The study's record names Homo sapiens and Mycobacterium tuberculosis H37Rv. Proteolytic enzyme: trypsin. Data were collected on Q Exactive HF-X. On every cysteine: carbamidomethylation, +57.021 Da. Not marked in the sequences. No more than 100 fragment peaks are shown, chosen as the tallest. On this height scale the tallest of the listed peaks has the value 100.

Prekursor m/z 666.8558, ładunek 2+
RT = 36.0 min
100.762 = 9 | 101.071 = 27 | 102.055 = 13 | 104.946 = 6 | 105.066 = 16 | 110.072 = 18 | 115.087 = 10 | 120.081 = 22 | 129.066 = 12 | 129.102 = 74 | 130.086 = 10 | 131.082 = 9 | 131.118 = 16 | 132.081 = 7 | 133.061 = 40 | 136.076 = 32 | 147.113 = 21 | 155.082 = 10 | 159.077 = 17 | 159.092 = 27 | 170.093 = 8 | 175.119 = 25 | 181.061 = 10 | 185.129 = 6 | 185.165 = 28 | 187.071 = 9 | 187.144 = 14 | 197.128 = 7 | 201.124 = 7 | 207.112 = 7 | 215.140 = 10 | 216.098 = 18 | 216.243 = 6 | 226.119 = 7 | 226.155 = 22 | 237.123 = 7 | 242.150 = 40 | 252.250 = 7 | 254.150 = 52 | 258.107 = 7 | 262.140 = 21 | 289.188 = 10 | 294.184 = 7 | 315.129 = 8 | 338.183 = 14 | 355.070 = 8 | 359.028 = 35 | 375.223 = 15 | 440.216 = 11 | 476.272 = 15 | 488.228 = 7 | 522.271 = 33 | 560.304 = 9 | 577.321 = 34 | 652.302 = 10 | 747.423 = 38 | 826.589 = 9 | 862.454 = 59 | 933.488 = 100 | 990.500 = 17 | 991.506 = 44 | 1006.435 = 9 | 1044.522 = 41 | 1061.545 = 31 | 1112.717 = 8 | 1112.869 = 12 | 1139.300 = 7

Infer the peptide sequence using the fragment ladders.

The precursor ion at m/z 666.8558 carries charge 2+, so its neutral mass is 1331.697 Da.

y ions, from the C-terminus, starting at water plus a proton (19.018):
y1 147.113: +128.095 = K
y2 262.140: +115.027 = D
y3 375.223: +113.083 = L/I
y4 476.272: +101.049 = T
y5 577.321: +101.049 = T
y7 747.423: +170.102 = a gap, perhaps A + V, or G + L/I
y8 862.454: +115.031 = D
y9 933.488: +71.034 = A
y10 1061.545: +128.057 = Q
Subtracting the last y ion from MH+: 271.16 = residues not identified by this step

Reading, N- to C-terminus: {271.16}QAD{170.102}TTLDK (unresolved stretches are given as masses). L is written for L/I.

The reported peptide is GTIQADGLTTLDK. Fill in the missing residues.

GTI weighs 271.153, for the gap of 271.16.
GL weighs 170.106, for the gap of 170.102.
Total: 1331.693 Da calculated, 1331.697 Da from the precursor.

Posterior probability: 99%
Peak annotations:
101.071 imm(Q)
129.102 y_1-H2O
130.086 y_1-NH3
131.082 a_2
147.113 y_1
159.077 b_2
254.150 b_3-H2O
262.140 y_2
315.129 int(QAD)
375.223 y_3
476.272 y_4
522.271 y_10-H2O^2+
577.321 y_5
747.423 y_7
862.454 y_8
933.488 y_9
1044.522 y_10-NH3
1061.545 y_10